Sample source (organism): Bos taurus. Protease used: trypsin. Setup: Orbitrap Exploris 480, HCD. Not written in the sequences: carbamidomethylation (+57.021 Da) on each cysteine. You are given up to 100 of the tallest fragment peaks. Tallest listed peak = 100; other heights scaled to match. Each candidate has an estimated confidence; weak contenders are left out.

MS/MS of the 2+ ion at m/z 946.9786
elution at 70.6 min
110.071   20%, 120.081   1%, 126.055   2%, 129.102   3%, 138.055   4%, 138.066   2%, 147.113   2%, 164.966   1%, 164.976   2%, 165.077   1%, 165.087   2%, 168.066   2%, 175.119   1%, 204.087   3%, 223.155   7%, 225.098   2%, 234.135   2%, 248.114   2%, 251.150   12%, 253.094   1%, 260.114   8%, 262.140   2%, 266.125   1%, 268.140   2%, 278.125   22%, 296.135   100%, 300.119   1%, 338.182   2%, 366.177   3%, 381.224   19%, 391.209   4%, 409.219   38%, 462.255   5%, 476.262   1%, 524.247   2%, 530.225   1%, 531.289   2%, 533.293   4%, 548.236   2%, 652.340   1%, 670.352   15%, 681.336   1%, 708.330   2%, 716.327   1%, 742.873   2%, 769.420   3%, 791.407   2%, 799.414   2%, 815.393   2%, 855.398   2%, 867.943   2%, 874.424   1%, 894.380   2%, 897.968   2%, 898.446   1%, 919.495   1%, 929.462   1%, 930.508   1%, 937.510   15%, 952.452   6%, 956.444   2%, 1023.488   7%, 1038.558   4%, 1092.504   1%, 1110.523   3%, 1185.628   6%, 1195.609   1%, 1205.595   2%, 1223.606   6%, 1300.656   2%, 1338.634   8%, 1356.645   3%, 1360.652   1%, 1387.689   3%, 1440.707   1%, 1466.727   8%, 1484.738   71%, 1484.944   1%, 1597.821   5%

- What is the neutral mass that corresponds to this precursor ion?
  Result 1891.943 Da; calc: (m/z − 1.00728) × 2.

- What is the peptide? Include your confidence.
  1) ASHLPSDFTPAVHASLDK | very high, 99%

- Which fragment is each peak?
  147.113 (y1) | 262.140 (y2) | 462.255 (y4) | 533.293 (y5) | 670.352 (y6) | 769.420 (y7) | 937.510 (y9) | 1038.558 (y10) | 1185.628 (y11) | 1300.656 (y12) | 1387.689 (y13) | 1484.738 (y14) | 742.873 (y14^2) | 1597.821 (y15) | 799.414 (y15^2) | 867.943 (y16^2) | 296.135 (b3) | 409.219 (b4) | 708.330 (b7) | 855.398 (b8) | 956.444 (b9) | 1223.606 (b12) | 1360.652 (b13) | 129.102 (y1-H2O) | 652.340 (y6-H2O) | 919.495 (y9-H2O) | 1466.727 (y14-H2O) | 278.125 (b3-H2O) | 391.209 (b4-H2O) | 1205.595 (b12-H2O) | 268.140 (a3) | 381.224 (a4) | 1195.609 (a12) | 223.155 (int(HL-CO)) | 225.098 (int(SH)) | 251.150 (int(HL)) | 300.119 (int(PSD)) | 338.182 (int(SHL)) | 476.262 (int(PAVHA)) | 548.236 (int(PSDFT)) | 110.071 (imm(H)) | 120.081 (imm(F))

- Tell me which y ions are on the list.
  y1, y2, y4, y5, y6, y7, y9, y10, y11, y12, y13, y14, y15 and y16.

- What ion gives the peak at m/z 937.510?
  m/z 937.510 corresponds to y9, i.e. the last 9 residues (PAVHASLDK), charge 1+.

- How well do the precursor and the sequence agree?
  Calculation gives m/z 946.9787, hence an error of -0.1 ppm.